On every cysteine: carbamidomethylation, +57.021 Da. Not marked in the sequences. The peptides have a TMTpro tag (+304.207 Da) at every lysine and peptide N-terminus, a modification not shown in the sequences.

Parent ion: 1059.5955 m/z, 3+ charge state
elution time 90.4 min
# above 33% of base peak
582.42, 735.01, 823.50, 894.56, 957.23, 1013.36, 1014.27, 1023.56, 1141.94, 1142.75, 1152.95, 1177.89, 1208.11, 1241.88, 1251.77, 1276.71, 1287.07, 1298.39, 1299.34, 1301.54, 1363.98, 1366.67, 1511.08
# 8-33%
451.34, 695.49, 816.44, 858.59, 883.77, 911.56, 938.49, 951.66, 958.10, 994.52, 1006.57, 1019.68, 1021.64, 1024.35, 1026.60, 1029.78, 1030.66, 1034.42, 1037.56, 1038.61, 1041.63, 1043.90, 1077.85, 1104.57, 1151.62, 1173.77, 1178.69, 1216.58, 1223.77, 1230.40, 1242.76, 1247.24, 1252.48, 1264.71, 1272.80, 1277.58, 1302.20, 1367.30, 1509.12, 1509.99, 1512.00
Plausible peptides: {"TLKPGTMMPEAFLQEAQIMK": "99%"}
Elemental formula: C124[13C]21H241N27[15N]6O38S3
Matched intensity: 45%
Protein match: Tyrosine-protein kinase Yes (YES1, P07947)
Position in protein: 306-325
Species: Homo sapiens
Stretches of unproven order: T1-K3, P4-M8, P9-A11
Labelled peaks:
451.34	y1
582.42	y2
695.49	y3
735.01	b8++
823.50	y4
883.77	b11++
894.56	y5
911.56	y13-H2O++
951.66	b3
957.23	b12++
1006.57	y6-NH3
1013.36	b13++
1023.56	y6
1030.66	b4-H2O
1077.85	b14++
1104.57	y17-H2O++
1141.94	b15++
1151.62	y7
1177.89	b16++
1241.88	b17++
1264.71	y8
1298.39	b18++
1363.98	b19++

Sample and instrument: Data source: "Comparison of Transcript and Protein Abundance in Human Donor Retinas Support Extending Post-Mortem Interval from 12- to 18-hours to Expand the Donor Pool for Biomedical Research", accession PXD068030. Biological source: Homo sapiens. The sample: material: retina (macular punch inferior to fovea); mixed in multiplex: post-mortem interval 12 h and 18 h, 7 donors; fraction: high pH fraction 33% acetonitrile. Protein digestion was performed with trypsin. Instrument = Orbitrap Eclipse; fragmentation = CID. Fragment tolerance: 0.5 m/z.